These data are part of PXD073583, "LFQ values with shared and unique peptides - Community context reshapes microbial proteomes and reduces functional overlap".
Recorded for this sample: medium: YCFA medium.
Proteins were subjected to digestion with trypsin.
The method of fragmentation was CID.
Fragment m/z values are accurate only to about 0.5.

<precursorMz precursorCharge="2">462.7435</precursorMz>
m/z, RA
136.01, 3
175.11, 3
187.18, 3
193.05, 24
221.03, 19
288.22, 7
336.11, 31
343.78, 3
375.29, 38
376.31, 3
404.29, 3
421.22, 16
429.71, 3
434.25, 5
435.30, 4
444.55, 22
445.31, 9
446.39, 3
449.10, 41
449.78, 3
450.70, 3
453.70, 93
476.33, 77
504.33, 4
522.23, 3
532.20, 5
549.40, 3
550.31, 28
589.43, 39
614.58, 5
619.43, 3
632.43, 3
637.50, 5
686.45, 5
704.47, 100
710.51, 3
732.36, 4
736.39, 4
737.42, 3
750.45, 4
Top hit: GYDLTSIR (very strong)
Monoisotopic mass: 923.4712 Da; Organism: Butyrivibrio fibrisolvens; Order taken from the database: none
Fragment annotation:
175.11: y1+
288.22: y2+
375.29: y3+
476.33: y4+
589.43: y5+
704.47: y6+
434.25: y7++
221.03: b2+
336.11: b3+
550.31: b5+
750.45: b7+
686.45: y6-H2O+
532.20: b5-H2O+
619.43: b6-H2O+
732.36: b7-H2O+
193.05: a2+
421.22: a4+
453.70: parent-H2O++
376.31: y3+ iso1